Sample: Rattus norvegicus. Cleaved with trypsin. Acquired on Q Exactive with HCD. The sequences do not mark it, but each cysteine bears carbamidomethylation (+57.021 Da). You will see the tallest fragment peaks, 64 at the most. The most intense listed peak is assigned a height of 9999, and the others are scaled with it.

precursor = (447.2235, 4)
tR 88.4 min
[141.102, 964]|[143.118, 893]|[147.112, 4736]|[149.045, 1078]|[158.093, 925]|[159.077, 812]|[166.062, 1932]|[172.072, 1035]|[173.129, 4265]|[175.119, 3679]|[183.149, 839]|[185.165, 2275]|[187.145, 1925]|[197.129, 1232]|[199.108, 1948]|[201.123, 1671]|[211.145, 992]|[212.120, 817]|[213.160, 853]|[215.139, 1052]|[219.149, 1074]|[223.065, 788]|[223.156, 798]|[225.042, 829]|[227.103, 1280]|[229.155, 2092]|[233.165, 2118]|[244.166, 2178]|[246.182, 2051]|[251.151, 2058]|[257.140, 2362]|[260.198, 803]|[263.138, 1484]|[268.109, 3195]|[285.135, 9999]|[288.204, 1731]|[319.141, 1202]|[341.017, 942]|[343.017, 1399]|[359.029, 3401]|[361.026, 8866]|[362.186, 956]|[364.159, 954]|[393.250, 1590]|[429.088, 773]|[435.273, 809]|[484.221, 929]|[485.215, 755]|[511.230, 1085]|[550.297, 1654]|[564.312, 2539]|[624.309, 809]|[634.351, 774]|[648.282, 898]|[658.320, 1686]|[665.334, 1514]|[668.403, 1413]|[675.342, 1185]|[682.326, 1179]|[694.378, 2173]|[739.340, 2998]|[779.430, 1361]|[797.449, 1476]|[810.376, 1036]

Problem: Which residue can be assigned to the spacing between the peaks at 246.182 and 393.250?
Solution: The spacing of 147.068 matches phenylalanine (F), whose residue mass is 147.068.

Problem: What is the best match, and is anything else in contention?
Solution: FHPEHFLDAQGNFVK - 0.99

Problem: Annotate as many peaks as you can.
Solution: 147.112 = y1, 197.129 = y3²⁺, 229.155 = y2-NH3, 246.182 = y2, 257.140 = a2, 285.135 = b2, 319.141 = int GNF, 364.159 = int HPE, 393.250 = y3, 511.230 = b4, 564.312 = y5, 624.309 = int PEHFL, 648.282 = b5, 675.342 = y6-NH3, 739.340 = int PEHFLD

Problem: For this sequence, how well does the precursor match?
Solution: The deviation from the calculated m/z of 447.2231 is +0.8 ppm.

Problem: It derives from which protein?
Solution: Cytochrome P450 2D26 (Cyp2d26, P10634), residues 418 to 432 (shared; other genes: 7).

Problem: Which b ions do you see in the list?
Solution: b2, b4 and b5.

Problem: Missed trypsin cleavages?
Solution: No, none.